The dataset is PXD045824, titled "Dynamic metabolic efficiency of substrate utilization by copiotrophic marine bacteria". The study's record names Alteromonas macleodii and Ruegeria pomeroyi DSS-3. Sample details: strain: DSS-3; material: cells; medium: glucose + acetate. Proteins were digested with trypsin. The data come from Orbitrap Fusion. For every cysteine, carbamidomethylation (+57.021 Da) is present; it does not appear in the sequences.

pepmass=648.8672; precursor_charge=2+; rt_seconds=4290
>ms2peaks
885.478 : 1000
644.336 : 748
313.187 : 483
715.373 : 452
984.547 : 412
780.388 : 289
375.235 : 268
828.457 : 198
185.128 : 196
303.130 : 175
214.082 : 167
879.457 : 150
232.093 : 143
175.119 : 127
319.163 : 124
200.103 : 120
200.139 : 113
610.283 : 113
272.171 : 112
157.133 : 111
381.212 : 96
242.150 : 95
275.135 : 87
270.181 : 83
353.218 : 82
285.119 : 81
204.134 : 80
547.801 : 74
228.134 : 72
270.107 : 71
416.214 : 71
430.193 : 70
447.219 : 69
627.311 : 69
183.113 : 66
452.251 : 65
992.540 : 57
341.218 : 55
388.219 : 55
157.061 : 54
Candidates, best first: {"LAQVGLAPGDISR": "99%"}
Monoisotopic mass: 1295.7197 Da
Precursor mass error: +0.1 ppm
Matched intensity: 69%
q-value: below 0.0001
Protein's organism: Ruegeria pomeroyi
Observed mass: 1295.720 Da
Order taken from the database: L1-A2, P8-D10, I11-S12
Fragment ions: 157.133 [a2+] | 175.119 [y1+] | 185.128 [b2+] | 200.103 [internal AQ] | 200.139 [internal QV-CO] | 228.134 [internal QV] | 242.150 [internal GLA] | 270.107 [internal PGD] | 270.181 [internal VGL] | 313.187 [b3+] | 341.218 [internal VGLA] | 375.235 [y3+] | 452.251 [b5-NH3+] | 547.801 [y11-H2O++] | 627.311 [y6-NH3+] | 644.336 [y6+] | 715.373 [y7+] | 828.457 [y8+] | 885.478 [y9+] | 984.547 [y10+]
Further peaks fit a co-eluting peptide: SSGALVGLYQDGK (2+, m/z 647.84): 204.134 [y2+] | 232.093 [b3+] | 303.130 [b4+] | 319.163 [y3+] | 416.214 [b5+] | 447.219 [y4+] | 610.283 [y5+] | 780.388 [y7+] | 879.457 [y8+] | 992.540 [y9+]